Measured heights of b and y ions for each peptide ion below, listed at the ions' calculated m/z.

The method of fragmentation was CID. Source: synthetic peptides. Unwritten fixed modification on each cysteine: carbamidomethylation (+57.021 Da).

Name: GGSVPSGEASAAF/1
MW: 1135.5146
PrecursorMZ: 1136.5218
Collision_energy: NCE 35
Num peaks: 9
652.294 20 y7
671.299 120 b8
742.337 40 b9
829.369 70 b10
836.378 999 y9
900.406 180 b11
935.447 200 y10
971.443 320 b12
1022.479 20 y11

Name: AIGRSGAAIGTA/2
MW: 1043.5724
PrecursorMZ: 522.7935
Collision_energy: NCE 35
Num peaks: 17
191.103 53 y2
248.124 184 y3
361.208 131 y4
398.251 53 b4
399.235 131 b9++
427.746 79 b10++
430.733 53 y10++
432.245 53 y5
478.270 762 b11++
485.283 53 b5
487.275 53 y11++
613.342 158 b7
647.336 26 y8
684.379 368 b8
797.463 999 b9
854.484 158 b10
860.458 158 y10

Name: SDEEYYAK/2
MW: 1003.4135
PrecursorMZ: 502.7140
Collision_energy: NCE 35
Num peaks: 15
147.113 20 y1
203.066 350 b2
218.150 180 y2
332.109 110 b3
381.213 290 y3
401.685 70 y6++
459.198 70 y7++
461.151 170 b4
544.277 440 y4
624.215 110 b5
673.319 430 y5
787.278 130 b6
802.362 999 y6
858.315 140 b7
917.389 40 y7

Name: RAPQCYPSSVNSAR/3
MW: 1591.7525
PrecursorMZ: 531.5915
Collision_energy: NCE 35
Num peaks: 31
175.119 20 y1
227.132 30 b4++
228.146 20 b2
246.156 20 y2
273.653 10 y5++
307.147 160 b5++
317.169 20 y6++
333.188 40 y3
388.679 999 b6++
409.212 569 y8++
437.205 140 b7++
447.231 200 y4
453.257 70 b4
480.721 120 b8++
490.743 120 y9++
524.237 60 b9++
546.299 80 y5
570.759 40 y10++
573.772 120 b10++
613.287 280 b5
630.793 30 b11++
633.331 80 y6
634.788 30 y11++
674.309 70 b12++
683.314 50 y12++
709.828 20 b13++
718.833 30 y13++
720.363 100 y7
776.351 480 b6
817.416 919 y8
980.480 20 y9

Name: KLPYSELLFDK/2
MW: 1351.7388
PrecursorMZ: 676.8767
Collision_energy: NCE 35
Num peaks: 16
242.186 60 b2
262.140 10 y2
409.208 30 y3
522.292 20 y4
556.287 400 y9++
612.829 270 y10++
635.376 20 y5
764.419 20 y6
831.461 10 b7
851.451 70 y7
944.545 30 b8
1014.514 40 y8
1091.614 30 b9
1111.567 999 y9
1206.641 50 b10
1224.651 130 y10

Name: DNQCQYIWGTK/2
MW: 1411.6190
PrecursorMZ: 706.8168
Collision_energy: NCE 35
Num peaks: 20
230.077 40 b2
248.160 30 y2
305.182 340 y3
358.136 90 b3
491.261 999 y4
518.166 130 b4
528.253 20 y8++
592.282 509 y9++
604.345 320 y5
646.225 110 b5
649.303 50 y10++
767.409 410 y6
809.288 130 b6
895.467 310 y7
922.372 320 b7
1055.498 470 y8
1108.452 220 b8
1165.473 40 b9
1183.556 50 y9
1266.521 80 b10

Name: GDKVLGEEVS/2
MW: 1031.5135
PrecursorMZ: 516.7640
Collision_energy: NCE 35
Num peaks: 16
205.118 60 y2
301.151 80 b3
334.161 290 y3
400.219 210 b4
414.709 80 b8++
430.740 20 y8++
463.203 50 y4
464.243 999 b9++
488.253 30 y9++
570.325 60 b6
633.309 200 y6
699.367 589 b7
732.377 60 y7
828.410 310 b8
860.472 20 y8
927.478 300 b9

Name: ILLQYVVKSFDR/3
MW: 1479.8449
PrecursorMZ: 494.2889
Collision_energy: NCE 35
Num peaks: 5
227.175 70 b2
507.274 20 y8++
571.304 60 y9++
627.846 999 y10++
684.388 80 y11++

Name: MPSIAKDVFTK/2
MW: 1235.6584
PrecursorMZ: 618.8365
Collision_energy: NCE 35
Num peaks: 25
229.101 50 b2
248.160 60 y2
316.133 70 b3
369.213 50 y6++
395.229 70 y3
404.732 40 y7++
429.217 40 b4
461.274 40 y8++
494.297 320 y4
495.260 190 b9++
500.254 60 b5
504.790 300 y9++
545.784 30 b10++
553.316 999 y10++
609.324 739 y5
628.349 30 b6
737.419 200 y6
743.376 210 b7
808.456 519 y7
842.444 70 b8
921.540 150 y8
989.512 140 b9
1008.572 290 y9
1090.560 120 b10
1105.625 150 y10

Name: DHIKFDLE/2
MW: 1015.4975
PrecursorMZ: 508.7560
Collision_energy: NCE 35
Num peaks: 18
148.060 90 y1
247.640 20 b4++
253.093 859 b2
261.145 170 y2
326.171 20 y5++
366.177 480 b3
376.171 60 y3
378.687 90 b6++
382.713 10 y6++
435.229 739 b7++
451.243 819 y7++
494.272 50 b4
523.240 50 y4
641.341 80 b5
651.335 599 y5
756.367 240 b6
764.419 999 y6
869.452 490 b7

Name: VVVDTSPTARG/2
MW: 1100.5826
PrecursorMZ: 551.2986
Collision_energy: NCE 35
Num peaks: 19
199.144 260 b2
232.140 20 y2
298.213 100 b3
303.178 20 y3
404.225 20 y4
413.239 110 b4
452.230 270 y9++
501.278 549 y5
501.764 190 y10++
513.783 220 b10++
514.287 270 b5
588.310 340 y6
601.319 160 b6
689.358 230 y7
698.372 10 b7
804.385 450 y8
870.457 20 b9
903.453 999 y9
1002.521 20 y10

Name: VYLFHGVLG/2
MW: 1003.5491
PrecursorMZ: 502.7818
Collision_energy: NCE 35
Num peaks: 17
189.123 370 y2
263.139 320 b2
330.679 10 b5++
345.213 10 y4
371.716 50 y7++
376.223 80 b3
408.724 140 b7++
453.248 40 y8++
465.266 999 b8++
482.272 50 y5
629.341 190 y6
660.350 40 b5
717.372 30 b6
742.425 819 y7
816.440 999 b7
905.488 70 y8
929.524 30 b8

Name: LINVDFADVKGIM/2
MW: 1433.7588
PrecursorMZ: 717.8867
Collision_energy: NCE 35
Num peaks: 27
227.175 52 b2
320.164 34 y3
331.681 17 y6++
341.218 121 b3
440.287 121 b4
448.259 207 y4
498.247 34 y9++
547.327 155 y5
555.314 172 b5
558.308 52 b10++
586.819 413 b11++
604.803 138 y11++
643.361 810 b12++
661.345 740 y12++
662.354 999 y6
702.382 190 b6
733.391 224 y7
773.419 155 b7
880.460 276 y8
888.446 121 b8
987.515 258 b9
995.487 568 y9
1094.555 121 y10
1115.609 121 b10
1172.631 413 b11
1208.598 293 y11
1285.715 327 b12

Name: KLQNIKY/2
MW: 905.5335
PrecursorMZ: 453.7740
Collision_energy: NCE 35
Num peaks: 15
182.081 370 y1
242.186 100 b2
269.155 10 y4++
310.176 250 y2
333.184 40 y5++
363.237 40 b6++
370.245 100 b3
389.727 20 y6++
423.260 50 y3
484.288 70 b4
537.303 100 y4
597.372 999 b5
665.362 180 y5
725.467 609 b6
778.446 320 y6